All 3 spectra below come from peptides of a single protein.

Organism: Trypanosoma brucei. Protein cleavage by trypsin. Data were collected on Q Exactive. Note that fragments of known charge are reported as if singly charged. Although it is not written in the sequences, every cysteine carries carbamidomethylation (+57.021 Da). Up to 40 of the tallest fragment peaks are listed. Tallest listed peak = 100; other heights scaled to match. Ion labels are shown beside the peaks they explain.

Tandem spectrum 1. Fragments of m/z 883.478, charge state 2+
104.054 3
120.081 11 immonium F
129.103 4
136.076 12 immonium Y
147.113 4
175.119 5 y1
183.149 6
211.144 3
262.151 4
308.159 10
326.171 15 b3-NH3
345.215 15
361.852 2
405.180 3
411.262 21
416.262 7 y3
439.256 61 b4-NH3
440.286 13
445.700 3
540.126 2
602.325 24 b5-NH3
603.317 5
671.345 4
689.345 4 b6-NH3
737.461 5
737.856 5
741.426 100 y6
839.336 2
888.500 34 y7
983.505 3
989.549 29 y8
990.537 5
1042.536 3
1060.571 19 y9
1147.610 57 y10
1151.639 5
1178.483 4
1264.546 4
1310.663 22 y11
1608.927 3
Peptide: QTLLYSATFPVEIQR (confidence 0.99)

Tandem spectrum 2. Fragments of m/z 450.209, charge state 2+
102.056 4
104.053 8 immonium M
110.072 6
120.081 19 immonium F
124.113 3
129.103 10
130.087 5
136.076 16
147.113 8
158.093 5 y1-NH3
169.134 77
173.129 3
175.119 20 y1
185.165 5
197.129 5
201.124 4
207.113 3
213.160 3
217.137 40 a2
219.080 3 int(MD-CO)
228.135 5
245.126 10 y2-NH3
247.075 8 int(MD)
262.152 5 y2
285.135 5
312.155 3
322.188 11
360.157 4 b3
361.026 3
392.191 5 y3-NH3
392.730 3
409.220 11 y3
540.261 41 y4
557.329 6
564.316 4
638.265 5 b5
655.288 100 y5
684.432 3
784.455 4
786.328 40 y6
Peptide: LMDMFSR (confidence 0.99)

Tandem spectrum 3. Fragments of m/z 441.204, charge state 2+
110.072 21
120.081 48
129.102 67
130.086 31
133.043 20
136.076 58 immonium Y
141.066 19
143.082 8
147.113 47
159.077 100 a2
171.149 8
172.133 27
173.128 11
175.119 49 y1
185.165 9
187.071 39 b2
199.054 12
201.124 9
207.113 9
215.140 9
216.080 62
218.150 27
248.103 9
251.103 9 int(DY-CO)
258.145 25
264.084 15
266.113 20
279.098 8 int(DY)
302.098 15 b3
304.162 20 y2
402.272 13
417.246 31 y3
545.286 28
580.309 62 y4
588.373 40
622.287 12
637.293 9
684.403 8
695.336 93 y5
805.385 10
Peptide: DADYLER (confidence 0.99)

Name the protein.
Probable eukaryotic initiation factor 4A (Tb10.61.2130, Q388E8).

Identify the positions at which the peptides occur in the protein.
LMDMFSR (297-303), QTLLYSATFPVEIQR (349-363), DADYLER (424-430).

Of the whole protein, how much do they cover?
The coverage comes to 29 of 660 residues, or 4%.